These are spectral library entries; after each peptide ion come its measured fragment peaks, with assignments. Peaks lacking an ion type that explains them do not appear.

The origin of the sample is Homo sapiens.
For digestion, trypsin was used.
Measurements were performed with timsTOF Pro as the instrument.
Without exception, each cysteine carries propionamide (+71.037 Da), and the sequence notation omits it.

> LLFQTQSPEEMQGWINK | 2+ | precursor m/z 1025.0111
> 261.16 0.46 [y2]
> 374.24 0.60 [b3]
> 502.30 0.32 [b4]
> 585.34 0.40 [b5-H2O]
> 603.35 0.29 [b5]
> 617.34 0.43 [y5]
> 713.41 0.37 [b6-H2O]
> 731.40 0.57 [b6]
> 745.40 0.23 [y6]
> 800.43 0.26 [b7-H2O]
> 818.44 0.38 [b7]
> 838.39 0.27 [y14^2+]
> 911.93 0.25 [y15^2+]
> 1016.01 0.43 [prec-H2O^2+]
> 1027.52 0.23 [b9-NH3]
> 1231.57 1.00 [y10]
> 1318.61 0.54 [y11]
> 1319.61 0.58 [y11 isotope]
Estimated probability: 99%

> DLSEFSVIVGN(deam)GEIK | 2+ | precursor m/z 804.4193
> 364.15 0.09 [internal-SEF]
> 427.18 0.15 [b4-H2O]
> 445.19 0.09 [b4]
> 561.29 0.14 [y5]
> 564.27 0.07 [a5]
> 574.25 0.10 [b5-H2O]
> 592.26 0.16 [b5]
> 618.31 0.91 [y6]
> 661.29 0.27 [b6-H2O]
> 679.30 0.14 [b6]
> 717.38 0.55 [y7]
> 760.35 0.13 [b7-H2O]
> 778.37 0.09 [b7]
> 830.46 1.00 [y8]
> 891.44 0.10 [b8]
> 929.53 0.36 [y9]
> 990.52 0.09 [b9]
> 1016.56 0.55 [y10]
> 1163.63 0.22 [y11]
Estimated probability: 90%

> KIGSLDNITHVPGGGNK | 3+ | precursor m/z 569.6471
> 383.17 0.05 [internal-PGGGN]
> 432.22 0.07 [y5]
> 512.25 0.07 [y6-NH3]
> 529.27 1.00 [y6]
> 531.29 0.11 [b10-H2O^2+]
> 540.30 0.16 [b10^2+]
> 547.29 0.03 [y11^2+]
> 563.97 0.06 [prec-NH3^3+]
> 589.83 0.07 [b11^2+]
> 604.81 0.03 [y12^2+]
> 614.35 0.05 [b6]
> 628.34 0.18 [y7]
> 704.87 0.03 [y14^2+]
> 711.37 0.04 [b7-NH3]
> 724.87 0.04 [y15-NH3^2+]
> 728.40 0.10 [b7]
> 733.37 0.22 [y15^2+]
> 765.40 0.11 [y8]
> 781.41 0.04 [y16-NH3^2+]
> 789.92 0.09 [y16^2+]
> 841.48 0.07 [b8]
> 866.45 0.11 [y9]
> 924.51 0.08 [b9-H2O]
> 942.53 0.14 [b9]
> 1079.58 0.03 [b10]
> 1178.65 0.03 [b11]
Estimated probability: 99%